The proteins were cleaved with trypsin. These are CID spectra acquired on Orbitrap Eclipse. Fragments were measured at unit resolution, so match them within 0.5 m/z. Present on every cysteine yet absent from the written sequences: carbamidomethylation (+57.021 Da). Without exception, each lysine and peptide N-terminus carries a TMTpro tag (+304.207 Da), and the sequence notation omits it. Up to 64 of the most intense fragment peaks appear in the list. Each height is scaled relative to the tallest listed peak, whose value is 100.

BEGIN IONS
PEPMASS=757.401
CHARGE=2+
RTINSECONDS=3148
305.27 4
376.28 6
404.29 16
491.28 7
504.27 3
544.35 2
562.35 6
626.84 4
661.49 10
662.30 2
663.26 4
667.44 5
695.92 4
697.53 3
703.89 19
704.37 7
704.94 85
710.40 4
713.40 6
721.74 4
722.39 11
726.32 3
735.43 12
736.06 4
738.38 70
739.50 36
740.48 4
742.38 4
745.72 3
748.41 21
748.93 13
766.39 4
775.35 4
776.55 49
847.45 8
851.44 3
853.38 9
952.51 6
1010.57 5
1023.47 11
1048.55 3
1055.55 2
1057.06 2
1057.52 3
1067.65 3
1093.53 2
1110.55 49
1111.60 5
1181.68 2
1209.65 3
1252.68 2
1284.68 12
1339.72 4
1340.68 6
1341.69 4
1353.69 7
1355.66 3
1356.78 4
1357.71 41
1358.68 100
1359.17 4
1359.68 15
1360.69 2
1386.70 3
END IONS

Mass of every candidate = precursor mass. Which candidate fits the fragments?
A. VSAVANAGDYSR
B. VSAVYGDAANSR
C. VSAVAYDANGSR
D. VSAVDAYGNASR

D. Matched b and y ions: 10 for A, 12 for B, 12 for C and 18 for D.

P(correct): 99%
Assigned peaks: y(7) (738.38), b(5) (776.55), y(11) (1110.55), y(7) isotope (739.50), b(1) (404.29), y(10) (1023.47), b(4) (661.49), y(8) (853.38), b(6) (847.45), b(2) (491.28), b(3) (562.35), y(9) (952.51), a(1) (376.28), b(7) (1010.57), y(11) isotope (1111.60), y(6) (667.44), b(11) (1339.72), y(5) (504.27), b(8) (1067.65), b(9) (1181.68), b(3)-H2O (544.35), b(10) (1252.68), y(11)-NH3 (1093.53), b(4) isotope (662.30)